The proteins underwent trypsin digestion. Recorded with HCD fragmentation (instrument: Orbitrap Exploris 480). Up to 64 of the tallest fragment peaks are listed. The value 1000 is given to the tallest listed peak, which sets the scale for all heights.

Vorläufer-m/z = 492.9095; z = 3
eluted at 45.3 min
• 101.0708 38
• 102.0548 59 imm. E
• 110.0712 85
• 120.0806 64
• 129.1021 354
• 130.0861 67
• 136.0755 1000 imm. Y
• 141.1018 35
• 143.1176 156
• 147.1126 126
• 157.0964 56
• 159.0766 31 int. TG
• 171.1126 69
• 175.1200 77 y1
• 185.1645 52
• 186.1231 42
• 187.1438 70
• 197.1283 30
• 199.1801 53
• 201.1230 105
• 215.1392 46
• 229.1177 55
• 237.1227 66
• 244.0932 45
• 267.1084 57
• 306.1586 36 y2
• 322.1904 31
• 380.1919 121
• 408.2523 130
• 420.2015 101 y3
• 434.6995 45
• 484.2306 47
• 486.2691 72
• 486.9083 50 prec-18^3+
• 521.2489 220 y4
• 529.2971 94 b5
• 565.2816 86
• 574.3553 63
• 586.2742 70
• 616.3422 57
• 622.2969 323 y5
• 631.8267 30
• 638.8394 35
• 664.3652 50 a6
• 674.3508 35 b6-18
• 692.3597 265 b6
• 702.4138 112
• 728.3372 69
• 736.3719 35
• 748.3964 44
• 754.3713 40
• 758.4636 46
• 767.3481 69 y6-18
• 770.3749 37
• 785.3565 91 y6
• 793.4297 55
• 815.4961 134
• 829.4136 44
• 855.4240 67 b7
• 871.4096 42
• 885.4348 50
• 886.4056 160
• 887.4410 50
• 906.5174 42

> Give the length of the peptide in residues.
It has 12 residues.

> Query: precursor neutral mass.
Neutral mass: 1475.707 Da; formula: (m/z − 1.00728) × 3.

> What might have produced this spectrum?
KLETGYYTTNMR, probability 0.99

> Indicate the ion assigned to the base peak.
The peak at m/z 136.0755 is the ion imm. Y, which here means the immonium ion of tyrosine.

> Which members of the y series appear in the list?
y1, y2, y3, y4, y5 and y6.